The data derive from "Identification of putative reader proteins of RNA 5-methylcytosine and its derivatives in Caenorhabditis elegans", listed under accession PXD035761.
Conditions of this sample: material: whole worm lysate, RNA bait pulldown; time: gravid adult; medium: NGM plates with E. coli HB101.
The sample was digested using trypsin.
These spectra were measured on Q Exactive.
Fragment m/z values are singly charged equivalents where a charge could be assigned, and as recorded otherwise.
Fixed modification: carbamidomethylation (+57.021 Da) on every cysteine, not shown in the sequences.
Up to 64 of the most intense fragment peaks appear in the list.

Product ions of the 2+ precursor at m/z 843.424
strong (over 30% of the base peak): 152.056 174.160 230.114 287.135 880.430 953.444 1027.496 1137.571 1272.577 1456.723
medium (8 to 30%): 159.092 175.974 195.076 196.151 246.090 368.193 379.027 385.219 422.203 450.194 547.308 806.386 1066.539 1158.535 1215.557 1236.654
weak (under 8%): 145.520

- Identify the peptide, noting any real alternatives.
  TQGYVALFSGDTGEIK
ID confidence: secure, 99%

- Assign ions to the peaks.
  230.114 b2, 287.135 b3, 422.203 a4, 450.194 b4, 547.308 y5, 806.386 y8, 953.444 y9, 1066.539 y10, 1137.571 y11, 1236.654 y12, 1456.723 y14

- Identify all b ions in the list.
  b2, b3 and b4.

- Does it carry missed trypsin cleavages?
  It has none.

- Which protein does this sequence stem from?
  RuvB-like 2 (ruvb-2, Q9GZH2), residues 250 to 265.

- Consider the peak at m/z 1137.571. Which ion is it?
  m/z: 1137.571 | Ion: y11 | Description: the last 11 residues (ALFSGDTGEIK), charge 1+